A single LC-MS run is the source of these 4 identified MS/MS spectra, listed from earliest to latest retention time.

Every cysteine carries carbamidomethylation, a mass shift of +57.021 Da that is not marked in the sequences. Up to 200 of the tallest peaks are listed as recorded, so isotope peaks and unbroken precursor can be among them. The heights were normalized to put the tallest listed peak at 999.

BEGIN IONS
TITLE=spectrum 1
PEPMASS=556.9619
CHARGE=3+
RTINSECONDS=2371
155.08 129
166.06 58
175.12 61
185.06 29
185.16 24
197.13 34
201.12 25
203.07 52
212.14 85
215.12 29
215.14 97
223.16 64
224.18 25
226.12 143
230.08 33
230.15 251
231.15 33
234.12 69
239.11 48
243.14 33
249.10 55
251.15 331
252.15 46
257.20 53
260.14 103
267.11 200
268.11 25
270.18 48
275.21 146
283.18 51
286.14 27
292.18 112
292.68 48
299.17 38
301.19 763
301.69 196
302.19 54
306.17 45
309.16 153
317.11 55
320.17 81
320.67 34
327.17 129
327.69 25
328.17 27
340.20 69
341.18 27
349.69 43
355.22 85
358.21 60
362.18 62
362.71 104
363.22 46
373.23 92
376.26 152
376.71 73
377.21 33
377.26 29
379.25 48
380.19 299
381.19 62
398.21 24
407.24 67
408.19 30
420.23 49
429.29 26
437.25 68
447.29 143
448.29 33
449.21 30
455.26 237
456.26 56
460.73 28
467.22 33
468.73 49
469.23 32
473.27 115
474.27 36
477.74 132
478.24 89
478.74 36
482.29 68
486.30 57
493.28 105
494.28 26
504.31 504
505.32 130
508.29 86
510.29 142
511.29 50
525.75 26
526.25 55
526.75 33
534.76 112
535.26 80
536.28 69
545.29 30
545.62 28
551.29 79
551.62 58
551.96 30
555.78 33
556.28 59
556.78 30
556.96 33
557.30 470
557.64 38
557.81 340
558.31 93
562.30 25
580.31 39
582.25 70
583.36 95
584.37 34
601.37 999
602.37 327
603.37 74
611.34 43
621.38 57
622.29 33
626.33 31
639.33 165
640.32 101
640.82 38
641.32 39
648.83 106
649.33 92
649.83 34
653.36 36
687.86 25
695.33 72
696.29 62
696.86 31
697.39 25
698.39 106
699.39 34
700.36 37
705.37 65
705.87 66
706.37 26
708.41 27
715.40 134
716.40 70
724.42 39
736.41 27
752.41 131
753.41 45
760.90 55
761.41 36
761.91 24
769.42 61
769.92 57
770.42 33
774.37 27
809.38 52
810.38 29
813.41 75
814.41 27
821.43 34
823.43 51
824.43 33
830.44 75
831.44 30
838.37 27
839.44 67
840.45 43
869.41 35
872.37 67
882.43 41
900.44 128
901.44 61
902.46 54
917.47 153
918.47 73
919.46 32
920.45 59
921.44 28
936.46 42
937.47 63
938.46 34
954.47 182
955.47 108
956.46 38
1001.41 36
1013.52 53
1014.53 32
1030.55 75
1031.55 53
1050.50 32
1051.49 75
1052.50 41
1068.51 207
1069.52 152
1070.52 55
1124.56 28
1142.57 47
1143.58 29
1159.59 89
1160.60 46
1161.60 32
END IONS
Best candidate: MKLHELSDNPGATKK
Reliability: high, 99%
Mods: none; Intensity explained: 75%; Neutral mass: 1667.864 Da; Stretches of unproven order: none
Identified fragments: 155.08 is int PG | 185.06 is int SD-H2O | 201.12 is int LS | 203.07 is int SD | 212.14 is int TK-H2O | 215.14 is int EL-CO | 223.16 is int LH-CO | 226.12 is int PGA | 230.08 is int DN | 230.15 is int TK | 231.15 is int TK isotope | 239.11 is int HE-CO | 243.14 is int EL | 249.10 is int HE-H2O | 251.15 is int LH | 257.20 is y2-H2O | 260.14 is b2 | 267.11 is int HE | 268.11 is int HE isotope | 275.21 is y2 | 292.18 is y6-H2O^2+ | 292.68 is y6-H2O^2+ isotope | 301.19 is y6^2+ | 301.69 is y6^2+ isotope | 302.19 is y6^2+ 2nd isotope | 317.11 is int SDN | 320.17 is b5^2+ | 320.67 is b5^2+ isotope | 327.17 is int PGAT | 349.69 is y7-NH3^2+ | 355.22 is b3-H2O | 358.21 is y7^2+ | 362.18 is int LHE-H2O | 373.23 is b3 | 376.26 is y3 | 376.71 is b6^2+ | 377.21 is b6^2+ isotope | 377.26 is y3 isotope | 379.25 is int KLH | 380.19 is int LHE | 381.19 is int LHE isotope | 420.23 is b7^2+ | 447.29 is y4 | 448.29 is y4 isotope | 455.26 is int PGATK | 456.26 is int PGATK isotope | 467.22 is int HELS | 468.73 is b8-H2O^2+ | 469.23 is b8-H2O^2+ isotope | 477.74 is b8^2+ | 478.24 is b8^2+ isotope | 478.74 is b8^2+ 2nd isotope | 482.29 is a4 | 486.30 is y5-H2O | 493.28 is int LHEL | 494.28 is int LHEL isotope | 504.31 is y5 | 505.32 is y5 isotope | 508.29 is int KLHE | 510.29 is b4 | 511.29 is b4 isotope | 525.75 is b9-H2O^2+ | 526.25 is b9-NH3^2+ | 526.75 is b9-NH3^2+ isotope | 534.76 is b9^2+ | 535.26 is b9^2+ isotope | 551.29 is precursor-NH3^3+ | 551.62 is precursor-NH3^3+ isotope | 551.96 is precursor-NH3^3+ 2nd isotope | 556.96 is precursor^3+ | 583.36 is y6-H2O | 584.37 is y6-H2O isotope | 601.37 is y6 | 602.37 is y6 isotope | 603.37 is y6 2nd isotope | 639.33 is b5 | 640.32 is y12-NH3^2+ | 640.82 is y12-NH3^2+ isotope | 641.32 is y12-NH3^2+ 2nd isotope | 648.83 is y12^2+ | 649.33 is y12^2+ isotope | 649.83 is y12^2+ 2nd isotope | 696.86 is y13-NH3^2+ | 697.39 is y7-H2O | 698.39 is y7-NH3 | 699.39 is y7-NH3 isotope | 705.37 is y13^2+ | 715.40 is y7 | 716.40 is y7 isotope | 724.42 is a6 | 752.41 is b6 | 753.41 is b6 isotope | 760.90 is y14-NH3^2+ | 761.41 is y14-NH3^2+ isotope | 761.91 is y14-NH3^2+ 2nd isotope | 769.42 is y14^2+ | 769.92 is y14^2+ isotope | 770.42 is y14^2+ 2nd isotope | 813.41 is y8-NH3 | 814.41 is y8-NH3 isotope | 821.43 is b7-H2O | 830.44 is y8 | 831.44 is y8 isotope | 839.44 is b7 | 840.45 is b7 isotope | 900.44 is y9-NH3 | 901.44 is y9-NH3 isotope | 917.47 is y9 | 918.47 is y9 isotope | 919.46 is y9 2nd isotope | 936.46 is b8-H2O | 954.47 is b8 | 955.47 is b8 isotope | 1013.52 is y10-NH3 | 1014.53 is y10-NH3 isotope | 1030.55 is y10 | 1031.55 is y10 isotope | 1050.50 is b9-H2O | 1051.49 is b9-NH3 | 1052.50 is b9-NH3 isotope | 1068.51 is b9 | 1069.52 is b9 isotope | 1070.52 is b9 2nd isotope | 1142.57 is y11-NH3 | 1143.58 is y11-NH3 isotope | 1159.59 is y11 | 1160.60 is y11 isotope | 1161.60 is y11 2nd isotope

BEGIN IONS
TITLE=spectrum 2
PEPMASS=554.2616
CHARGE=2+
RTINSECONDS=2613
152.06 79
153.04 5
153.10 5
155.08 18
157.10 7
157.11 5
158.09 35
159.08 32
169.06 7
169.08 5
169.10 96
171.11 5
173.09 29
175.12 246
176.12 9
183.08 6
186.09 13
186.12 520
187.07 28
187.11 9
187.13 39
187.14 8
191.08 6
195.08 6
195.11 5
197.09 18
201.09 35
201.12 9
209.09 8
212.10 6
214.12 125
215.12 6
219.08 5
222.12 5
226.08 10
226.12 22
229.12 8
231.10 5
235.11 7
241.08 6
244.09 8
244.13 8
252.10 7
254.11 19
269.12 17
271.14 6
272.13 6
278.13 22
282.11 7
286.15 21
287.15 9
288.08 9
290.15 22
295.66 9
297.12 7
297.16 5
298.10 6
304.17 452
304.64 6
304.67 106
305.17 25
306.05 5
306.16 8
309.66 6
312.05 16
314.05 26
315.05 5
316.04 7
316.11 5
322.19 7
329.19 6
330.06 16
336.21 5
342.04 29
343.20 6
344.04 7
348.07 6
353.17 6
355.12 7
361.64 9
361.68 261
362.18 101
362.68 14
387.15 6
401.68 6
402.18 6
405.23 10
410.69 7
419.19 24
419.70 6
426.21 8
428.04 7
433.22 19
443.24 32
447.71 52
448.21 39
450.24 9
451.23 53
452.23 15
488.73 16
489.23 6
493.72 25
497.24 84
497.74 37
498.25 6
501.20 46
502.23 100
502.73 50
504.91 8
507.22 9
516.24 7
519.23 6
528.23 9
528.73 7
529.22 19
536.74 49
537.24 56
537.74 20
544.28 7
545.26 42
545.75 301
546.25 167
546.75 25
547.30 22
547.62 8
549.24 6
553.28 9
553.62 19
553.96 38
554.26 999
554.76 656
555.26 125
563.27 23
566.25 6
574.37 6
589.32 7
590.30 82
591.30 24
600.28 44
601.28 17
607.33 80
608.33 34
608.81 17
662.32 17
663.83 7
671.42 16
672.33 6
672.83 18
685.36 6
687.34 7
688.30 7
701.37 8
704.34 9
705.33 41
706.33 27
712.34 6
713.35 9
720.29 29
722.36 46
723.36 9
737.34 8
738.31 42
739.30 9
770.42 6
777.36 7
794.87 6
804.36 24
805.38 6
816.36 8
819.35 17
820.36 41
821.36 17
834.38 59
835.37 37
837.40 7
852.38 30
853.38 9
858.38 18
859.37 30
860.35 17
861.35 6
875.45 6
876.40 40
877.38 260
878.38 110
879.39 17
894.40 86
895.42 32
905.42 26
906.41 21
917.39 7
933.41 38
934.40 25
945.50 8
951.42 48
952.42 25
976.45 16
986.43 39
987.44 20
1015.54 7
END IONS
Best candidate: NVGDDFRER
Reliability: high, 99%
Mods: none; Intensity explained: 72%; Neutral mass: 1106.509 Da; Stretches of unproven order: F6-R7
Identified fragments: 157.10 is int VG | 157.11 is y1-H2O | 158.09 is y1-NH3 | 175.12 is y1 | 176.12 is y1 isotope | 186.12 is a2 | 187.13 is a2 isotope | 197.09 is b2-NH3 | 214.12 is b2 | 215.12 is b2 isotope | 254.11 is b3-NH3 | 271.14 is b3 | 272.13 is int VGD | 286.15 is y2-H2O | 288.08 is int GDD | 295.66 is y4-NH3^2+ | 304.17 is y4^2+ | 304.67 is y4^2+ isotope | 305.17 is y4^2+ 2nd isotope | 353.17 is y5-NH3^2+ | 361.68 is y5^2+ | 362.18 is y5^2+ isotope | 362.68 is y5^2+ 2nd isotope | 387.15 is int VGDD | 410.69 is y6-NH3^2+ | 419.19 is y6^2+ | 419.70 is y6^2+ isotope | 433.22 is int FRE | 443.24 is y3-NH3 | 447.71 is y7^2+ | 448.21 is y7^2+ isotope | 488.73 is y8-NH3^2+ | 497.24 is y8^2+ | 497.74 is y8^2+ isotope | 498.25 is y8^2+ 2nd isotope | 545.26 is precursor-H2O^2+ | 545.75 is precursor-NH3^2+ | 546.25 is precursor-NH3^2+ isotope | 546.75 is precursor-NH3^2+ 2nd isotope | 554.26 is precursor^2+ | 554.76 is precursor^2+ isotope | 555.26 is precursor^2+ 2nd isotope | 589.32 is y4-H2O | 590.30 is y4-NH3 | 591.30 is y4-NH3 isotope | 607.33 is y4 | 704.34 is y5-H2O | 705.33 is y5-NH3 | 706.33 is y5-NH3 isotope | 722.36 is y5 | 723.36 is y5 isotope | 804.36 is b7 | 820.36 is y6-NH3 | 821.36 is y6-NH3 isotope | 876.40 is y7-H2O | 877.38 is y7-NH3 | 878.38 is y7-NH3 isotope | 879.39 is y7-NH3 2nd isotope | 894.40 is y7 | 905.42 is a8 | 906.41 is a8 isotope | 933.41 is b8 | 934.40 is b8 isotope | 976.45 is y8-NH3
Apparently also in the isolation window: DRGGDVIEGSPTAVKR (3+), giving 501.20 is b5 | 574.37 is y5 | 600.28 is b6 | 671.42 is y6

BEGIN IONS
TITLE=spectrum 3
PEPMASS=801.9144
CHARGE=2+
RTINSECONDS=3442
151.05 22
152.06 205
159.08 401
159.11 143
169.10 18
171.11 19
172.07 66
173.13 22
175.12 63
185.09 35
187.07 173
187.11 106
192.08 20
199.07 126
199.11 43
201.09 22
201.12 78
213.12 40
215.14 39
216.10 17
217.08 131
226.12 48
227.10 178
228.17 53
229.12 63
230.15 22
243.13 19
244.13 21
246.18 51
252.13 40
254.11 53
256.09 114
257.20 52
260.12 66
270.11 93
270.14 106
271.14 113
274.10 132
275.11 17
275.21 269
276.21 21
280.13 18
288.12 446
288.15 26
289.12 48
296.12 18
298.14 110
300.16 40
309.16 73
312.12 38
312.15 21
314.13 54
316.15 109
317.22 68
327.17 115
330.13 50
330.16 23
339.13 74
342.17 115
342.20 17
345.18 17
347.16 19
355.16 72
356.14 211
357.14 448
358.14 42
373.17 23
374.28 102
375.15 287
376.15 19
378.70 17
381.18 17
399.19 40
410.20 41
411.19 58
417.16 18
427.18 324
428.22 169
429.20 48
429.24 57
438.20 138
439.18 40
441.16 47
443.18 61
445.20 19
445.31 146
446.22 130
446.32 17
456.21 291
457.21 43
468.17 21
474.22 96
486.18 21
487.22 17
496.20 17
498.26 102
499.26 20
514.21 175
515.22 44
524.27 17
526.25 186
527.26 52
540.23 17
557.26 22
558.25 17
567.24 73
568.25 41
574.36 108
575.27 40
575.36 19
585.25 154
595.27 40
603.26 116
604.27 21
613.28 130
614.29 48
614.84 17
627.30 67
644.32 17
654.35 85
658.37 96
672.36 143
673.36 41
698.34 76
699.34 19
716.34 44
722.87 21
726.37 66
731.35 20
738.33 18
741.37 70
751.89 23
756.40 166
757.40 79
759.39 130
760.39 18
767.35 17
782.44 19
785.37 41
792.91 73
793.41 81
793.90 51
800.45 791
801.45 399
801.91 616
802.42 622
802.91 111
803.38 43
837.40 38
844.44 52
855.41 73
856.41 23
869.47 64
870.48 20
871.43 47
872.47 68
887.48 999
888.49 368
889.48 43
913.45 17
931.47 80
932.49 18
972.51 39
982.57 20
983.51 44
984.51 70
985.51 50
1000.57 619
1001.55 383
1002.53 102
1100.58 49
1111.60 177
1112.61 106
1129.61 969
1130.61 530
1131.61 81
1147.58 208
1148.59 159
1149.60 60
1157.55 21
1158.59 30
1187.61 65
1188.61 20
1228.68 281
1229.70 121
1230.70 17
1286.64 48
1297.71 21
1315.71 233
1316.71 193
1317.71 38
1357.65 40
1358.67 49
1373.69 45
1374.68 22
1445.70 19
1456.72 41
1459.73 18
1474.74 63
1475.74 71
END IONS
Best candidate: TGESVELSPEEAVKK
Reliability: high, 99%
Mods: none; Intensity explained: 62%; Neutral mass: 1601.814 Da; Stretches of unproven order: T1-G2, S8-E10
Identified fragments: 159.08 is b2 | 159.11 is int SV-CO | 169.10 is int SV-H2O | 171.11 is int AV | 173.13 is int LS-CO | 185.09 is int SP | 187.07 is int GE | 187.11 is int SV | 199.07 is int ES-H2O | 199.11 is int PE-CO | 201.09 is int EA | 201.12 is int LS | 215.14 is int EL-CO | 217.08 is int ES | 227.10 is int PE | 228.17 is int VK | 229.12 is int VE | 243.13 is int EL | 256.09 is int GES-H2O | 257.20 is y2-H2O | 260.12 is a3 | 270.11 is b3-H2O | 274.10 is int GES | 275.11 is int GES isotope | 275.21 is y2 | 276.21 is y2 isotope | 288.12 is b3 | 289.12 is b3 isotope | 296.12 is int SPE-H2O | 298.14 is int ESV-H2O | 300.16 is int EAV | 312.12 is int EEA-H2O | 312.15 is int ELS-H2O | 314.13 is int SPE | 316.15 is int ESV | 330.13 is int EEA | 330.16 is int ELS | 342.20 is int VEL | 347.16 is a4 | 356.14 is int PEE | 357.14 is b4-H2O | 358.14 is b4-H2O isotope | 373.17 is int GESV | 374.28 is y3 | 375.15 is b4 | 376.15 is b4 isotope | 427.18 is int PEEA | 429.20 is int EEAV | 429.24 is int SVEL | 443.18 is int SPEE | 445.20 is int ESVE | 445.31 is y4 | 446.32 is y4 isotope | 456.21 is b5-H2O | 457.21 is b5-H2O isotope | 474.22 is b5 | 526.25 is int PEEAV | 527.26 is int PEEAV isotope | 574.36 is y5 | 575.27 is a6 | 575.36 is y5 isotope | 603.26 is b6 | 604.27 is b6 isotope | 614.84 is y11^2+ | 654.35 is int PEEAVK | 698.34 is b7-H2O | 699.34 is b7-H2O isotope | 716.34 is b7 | 782.44 is y7-H2O | 785.37 is b8-H2O | 792.91 is precursor-H2O^2+ | 793.41 is precursor-NH3^2+ | 793.90 is precursor-NH3^2+ isotope | 801.91 is precursor^2+ | 802.42 is precursor^2+ isotope | 869.47 is y8-H2O | 870.48 is y8-H2O isotope | 887.48 is y8 | 888.49 is y8 isotope | 889.48 is y8 2nd isotope | 1000.57 is y9 | 1111.60 is y10-H2O | 1112.61 is y10-H2O isotope | 1129.61 is y10 | 1130.61 is y10 isotope | 1131.61 is y10 2nd isotope | 1228.68 is y11 | 1297.71 is y12-H2O | 1315.71 is y12 | 1316.71 is y12 isotope | 1317.71 is y12 2nd isotope | 1456.72 is b14

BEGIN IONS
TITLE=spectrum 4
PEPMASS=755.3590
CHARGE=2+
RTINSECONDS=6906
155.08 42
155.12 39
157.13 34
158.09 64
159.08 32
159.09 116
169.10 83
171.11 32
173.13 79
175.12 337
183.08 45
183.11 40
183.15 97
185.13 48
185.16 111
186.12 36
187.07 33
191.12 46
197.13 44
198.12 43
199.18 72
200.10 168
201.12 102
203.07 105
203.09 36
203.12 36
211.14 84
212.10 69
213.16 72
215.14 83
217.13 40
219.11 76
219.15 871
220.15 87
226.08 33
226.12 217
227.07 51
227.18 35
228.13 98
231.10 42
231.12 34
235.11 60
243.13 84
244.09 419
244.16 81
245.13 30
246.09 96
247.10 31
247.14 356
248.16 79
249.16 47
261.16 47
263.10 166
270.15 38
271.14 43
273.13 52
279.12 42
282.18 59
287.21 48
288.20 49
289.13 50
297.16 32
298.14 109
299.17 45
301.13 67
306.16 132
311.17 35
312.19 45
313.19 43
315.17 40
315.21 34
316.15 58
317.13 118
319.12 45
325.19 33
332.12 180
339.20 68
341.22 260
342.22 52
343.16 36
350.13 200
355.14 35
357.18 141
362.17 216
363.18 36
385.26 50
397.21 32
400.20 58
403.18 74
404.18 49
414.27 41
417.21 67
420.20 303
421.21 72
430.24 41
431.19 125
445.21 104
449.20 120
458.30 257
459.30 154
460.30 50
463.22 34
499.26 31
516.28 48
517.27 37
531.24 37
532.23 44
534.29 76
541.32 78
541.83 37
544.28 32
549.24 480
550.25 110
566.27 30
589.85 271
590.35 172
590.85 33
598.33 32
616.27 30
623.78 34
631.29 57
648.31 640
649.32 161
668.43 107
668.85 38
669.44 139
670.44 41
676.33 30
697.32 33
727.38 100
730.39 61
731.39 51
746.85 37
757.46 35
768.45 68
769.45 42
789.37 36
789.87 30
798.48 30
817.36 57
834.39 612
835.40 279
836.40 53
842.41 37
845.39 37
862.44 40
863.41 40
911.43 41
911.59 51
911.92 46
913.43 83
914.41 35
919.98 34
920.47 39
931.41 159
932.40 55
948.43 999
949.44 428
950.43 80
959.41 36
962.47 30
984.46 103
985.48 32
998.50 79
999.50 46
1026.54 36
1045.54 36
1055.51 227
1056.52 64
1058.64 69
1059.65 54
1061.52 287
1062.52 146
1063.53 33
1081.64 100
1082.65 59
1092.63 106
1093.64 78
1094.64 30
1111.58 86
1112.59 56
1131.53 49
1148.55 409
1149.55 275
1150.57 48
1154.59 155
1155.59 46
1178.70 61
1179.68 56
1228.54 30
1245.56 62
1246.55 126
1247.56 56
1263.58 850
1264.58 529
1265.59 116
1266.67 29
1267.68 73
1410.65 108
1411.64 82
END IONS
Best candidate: VFDSLNWVENMR
Reliability: high, 99%
Mods: none; Intensity explained: 60%; Neutral mass: 1508.703 Da; Stretches of unproven order: none
Identified fragments: 158.09 is y1-NH3 | 159.09 is imm. W | 173.13 is int SL-CO | 175.12 is y1 | 183.11 is int SL-H2O | 201.12 is int SL | 203.07 is int DS | 219.15 is a2 | 220.15 is a2 isotope | 226.08 is int EN-H2O | 228.13 is int LN | 235.11 is int FD-CO | 244.09 is int EN | 246.09 is int NM | 247.10 is int NM isotope | 247.14 is b2 | 263.10 is int FD | 273.13 is int NW-CO | 289.13 is y2-NH3 | 297.16 is int SLN-H2O | 298.14 is int DSL-H2O | 301.13 is int NW | 306.16 is y2 | 315.17 is int SLN | 316.15 is int DSL | 332.12 is int FDS-H2O | 343.16 is int VEN | 350.13 is int FDS | 362.17 is b3 | 363.18 is b3 isotope | 400.20 is int NWV | 403.18 is y3-NH3 | 420.20 is y3 | 421.21 is a4 | 431.19 is b4-H2O | 449.20 is b4 | 531.24 is y4-H2O | 544.28 is b5-H2O | 549.24 is y4 | 550.25 is y4 isotope | 623.78 is y10-NH3^2+ | 631.29 is y5-NH3 | 648.31 is y5 | 649.32 is y5 isotope | 676.33 is b6 | 697.32 is y11-NH3^2+ | 746.85 is precursor-NH3^2+ | 817.36 is y6-NH3 | 834.39 is y6 | 835.40 is y6 isotope | 836.40 is y6 2nd isotope | 931.41 is y7-NH3 | 948.43 is y7 | 949.44 is y7 isotope | 950.43 is y7 2nd isotope | 1061.52 is y8 | 1062.52 is y8 isotope | 1063.53 is y8 2nd isotope | 1131.53 is y9-NH3 | 1148.55 is y9 | 1149.55 is y9 isotope | 1150.57 is y9 2nd isotope | 1245.56 is y10-H2O | 1246.55 is y10-NH3 | 1247.56 is y10-NH3 isotope | 1263.58 is y10 | 1264.58 is y10 isotope | 1265.59 is y10 2nd isotope | 1410.65 is y11 | 1411.64 is y11 isotope

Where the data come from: Species in the dataset: Alteromonas macleodii and Ruegeria pomeroyi DSS-3. The sample: strain: DSS-3; material: cells; medium: glucose + acetate. Protease used: trypsin. The experiment used Orbitrap Fusion as its mass spectrometer.